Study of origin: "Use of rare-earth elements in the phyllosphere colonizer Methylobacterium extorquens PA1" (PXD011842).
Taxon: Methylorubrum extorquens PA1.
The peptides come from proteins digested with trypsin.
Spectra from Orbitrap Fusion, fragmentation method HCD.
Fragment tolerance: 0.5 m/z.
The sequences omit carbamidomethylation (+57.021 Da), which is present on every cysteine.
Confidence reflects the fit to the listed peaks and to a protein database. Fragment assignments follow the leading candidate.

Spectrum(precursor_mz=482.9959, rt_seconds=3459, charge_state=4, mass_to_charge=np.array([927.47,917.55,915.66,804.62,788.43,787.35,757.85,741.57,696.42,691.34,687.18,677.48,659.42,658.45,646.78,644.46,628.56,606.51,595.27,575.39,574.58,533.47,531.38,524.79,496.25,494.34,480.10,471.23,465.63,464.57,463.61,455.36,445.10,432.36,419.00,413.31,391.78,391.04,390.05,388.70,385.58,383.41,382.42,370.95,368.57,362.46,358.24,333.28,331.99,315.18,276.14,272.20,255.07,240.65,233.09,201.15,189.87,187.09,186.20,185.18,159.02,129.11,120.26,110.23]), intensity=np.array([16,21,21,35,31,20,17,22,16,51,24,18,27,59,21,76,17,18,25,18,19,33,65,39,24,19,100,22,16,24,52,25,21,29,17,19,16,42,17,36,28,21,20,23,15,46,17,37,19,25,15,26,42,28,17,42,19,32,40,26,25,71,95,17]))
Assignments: imm. H 110.23 | imm. F 120.26 | b(2) 186.20 | y(4)++ 240.65 | b(3) 315.18 | y(7)++ 362.46 | y(3) 383.41 | y(4) 480.10 | y(5) 595.27 | y(9) 927.47
Proposed peptides: {"GKELFAQDLFGGADPAHR": "99%"}
Calculated monoisotopic mass: 1927.9541 Da
Error: +0.2 ppm
Cleavages seen: 7 of 17
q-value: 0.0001
Source protein: Phosphoenolpyruvate carboxykinase (ATP) (pckA, A9W382)
Taxon: Methylorubrum extorquens
Precursor neutral mass: 1927.954 Da
Stretches of unproven order: G1-K2, L4-L9, F10-G11, G12-A13, A16-R18